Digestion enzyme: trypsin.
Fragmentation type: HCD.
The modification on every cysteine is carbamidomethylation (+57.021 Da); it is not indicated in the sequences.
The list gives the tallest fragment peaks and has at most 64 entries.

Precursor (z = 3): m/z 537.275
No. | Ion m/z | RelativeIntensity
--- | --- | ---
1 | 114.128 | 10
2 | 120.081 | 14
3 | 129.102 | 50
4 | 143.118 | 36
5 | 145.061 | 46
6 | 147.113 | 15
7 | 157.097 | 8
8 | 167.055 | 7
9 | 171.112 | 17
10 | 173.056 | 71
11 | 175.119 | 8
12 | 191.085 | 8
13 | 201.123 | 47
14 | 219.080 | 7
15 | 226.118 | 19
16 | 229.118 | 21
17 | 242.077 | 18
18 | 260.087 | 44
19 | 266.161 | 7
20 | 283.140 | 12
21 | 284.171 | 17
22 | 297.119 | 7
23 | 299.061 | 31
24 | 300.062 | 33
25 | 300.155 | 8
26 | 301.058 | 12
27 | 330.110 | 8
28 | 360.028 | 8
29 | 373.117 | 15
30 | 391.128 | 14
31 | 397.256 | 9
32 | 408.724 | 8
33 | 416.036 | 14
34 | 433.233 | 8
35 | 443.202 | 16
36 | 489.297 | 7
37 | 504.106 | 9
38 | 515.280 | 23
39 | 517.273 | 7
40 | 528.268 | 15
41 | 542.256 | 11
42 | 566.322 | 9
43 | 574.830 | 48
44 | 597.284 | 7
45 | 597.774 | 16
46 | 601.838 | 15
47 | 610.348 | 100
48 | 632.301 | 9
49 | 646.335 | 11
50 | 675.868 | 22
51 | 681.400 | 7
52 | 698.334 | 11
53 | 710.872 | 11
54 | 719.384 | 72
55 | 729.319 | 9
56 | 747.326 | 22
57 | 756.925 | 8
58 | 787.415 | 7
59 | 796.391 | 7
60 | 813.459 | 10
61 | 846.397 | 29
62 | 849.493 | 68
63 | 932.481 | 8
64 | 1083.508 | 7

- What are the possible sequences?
  (+43.01)-ESMAGNKPANAVLHK
Estimated confidence: 99%
Also possible: none found

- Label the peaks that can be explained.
  y12++ 610.348; y14++ 719.384; b1+ 173.056; y8+ 849.493; y1-H2O+ 129.102; y11++ 574.830; a1+ 145.061; b2+ 260.087; int AV-CO 143.118; y13++ 675.868; b2-H2O+ 242.077; int AV 171.112; y2+ 284.171; b3-H2O+ 373.117; y12-NH3++ 601.838; y1+ 147.113; b3+ 391.128; int PAN 283.140; y14-NH3++ 710.872; y11-NH3++ 566.322; y3+ 397.256; int SM-CO 191.085; int SM 219.080; y2-H2O+ 266.161; y9++ 489.297; y6+ 681.400

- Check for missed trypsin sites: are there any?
  None.

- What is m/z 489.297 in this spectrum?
  Ion: y9++. m/z: 489.297. Corresponds to the last 9 residues (KPANAVLHK), charge 2+.

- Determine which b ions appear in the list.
  b1, b2 and b3.

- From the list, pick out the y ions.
  y1, y2, y3, y6, y8, y9, y11, y12, y13 and y14.